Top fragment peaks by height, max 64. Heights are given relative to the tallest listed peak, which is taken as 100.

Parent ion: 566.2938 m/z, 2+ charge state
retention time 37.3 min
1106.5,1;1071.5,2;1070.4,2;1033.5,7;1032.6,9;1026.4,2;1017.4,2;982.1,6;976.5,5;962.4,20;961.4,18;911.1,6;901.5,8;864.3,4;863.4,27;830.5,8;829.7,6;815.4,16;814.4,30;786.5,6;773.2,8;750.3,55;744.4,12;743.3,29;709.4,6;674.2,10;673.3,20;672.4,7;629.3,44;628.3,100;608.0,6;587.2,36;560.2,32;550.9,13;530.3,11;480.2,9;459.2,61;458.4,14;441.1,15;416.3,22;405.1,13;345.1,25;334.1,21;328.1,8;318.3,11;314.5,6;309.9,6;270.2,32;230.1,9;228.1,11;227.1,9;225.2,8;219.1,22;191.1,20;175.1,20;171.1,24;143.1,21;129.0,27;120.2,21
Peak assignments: 175.1 [y1+], 416.3 [y3+], 628.3 [y5+], 314.5 [y5++], 743.3 [y6+], 814.4 [y7+], 961.4 [y8+], 1032.6 [y9+], 171.1 [b2+], 318.3 [b3+], 143.1 [a2+], 629.3 [y5+ isotope], 744.4 [y6+ isotope], 815.4 [y7+ isotope], 1033.5 [y9+ isotope]
Best hit: VAFADPDIQR (confidence 99%)
Elemental formula: C50H78N14O16; Matched intensity: 37%; Bonds covered: 7 of 9; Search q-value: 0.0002

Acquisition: Material from Xenopus laevis was analysed. Conditions of this sample: material: egg extract; extract: biotinylated H3.3 N-terminal tail peptide pull-down, streptavidin beads. The proteins had been digested by trypsin. The instrument in this experiment was Orbitrap Fusion; ions were fragmented by HCD. Fragments were measured at unit resolution, so match them within 0.5 m/z.